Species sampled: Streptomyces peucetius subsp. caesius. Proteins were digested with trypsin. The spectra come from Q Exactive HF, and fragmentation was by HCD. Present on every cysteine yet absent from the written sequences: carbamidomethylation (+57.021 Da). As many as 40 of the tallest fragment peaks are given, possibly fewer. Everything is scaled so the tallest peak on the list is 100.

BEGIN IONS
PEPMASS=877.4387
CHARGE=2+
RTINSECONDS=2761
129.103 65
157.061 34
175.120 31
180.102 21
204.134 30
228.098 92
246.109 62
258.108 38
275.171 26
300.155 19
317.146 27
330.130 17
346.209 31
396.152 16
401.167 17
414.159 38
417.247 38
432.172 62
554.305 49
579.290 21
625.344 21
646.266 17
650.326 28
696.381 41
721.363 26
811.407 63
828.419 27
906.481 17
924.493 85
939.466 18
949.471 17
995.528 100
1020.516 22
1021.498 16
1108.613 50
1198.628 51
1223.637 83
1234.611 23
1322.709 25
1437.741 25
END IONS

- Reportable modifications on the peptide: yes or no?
  No, none.

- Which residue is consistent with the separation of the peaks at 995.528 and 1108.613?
  The match is leucine or isoleucine (L/I): gap 113.085, residue mass 113.084.

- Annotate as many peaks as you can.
  204.13 -> y(2) +GK, 275.17 -> y(3) +A, 346.21 -> y(4) +A, 417.25 -> y(5) +A, 554.31 -> y(6) +H, 625.34 -> y(7) +A, 696.38 -> y(8) +A, 811.41 -> y(9) +D, 924.49 -> y(10) +L, 995.53 -> y(11) +A, 1108.61 -> y(12) +L, 1223.64 -> y(13) +D, 1322.71 -> y(14) +V, 1437.74 -> y(15) +D, 246.11 -> b(3) +SSA, 317.15 -> b(4) +A, 432.17 -> b(5) +D, 646.27 -> b(7) +VD, 129.10 -> y(1)-H2O, 906.48 -> y(10)-H2O, 157.06 -> b(2)-H2O, 228.10 -> b(3)-H2O, 414.16 -> b(5)-H2O, 258.11 -> AAD internal, 300.16 -> DLA internal, 330.13 -> DVD internal, 401.17 -> ADVD internal

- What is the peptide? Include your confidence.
  SSAADVDLALDAAHAAAGK
Reliability: 99%

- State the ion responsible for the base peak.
  The peak at m/z 995.528 comes from y(11), that is, the last 11 residues (ALDAAHAAAGK), charge 1+.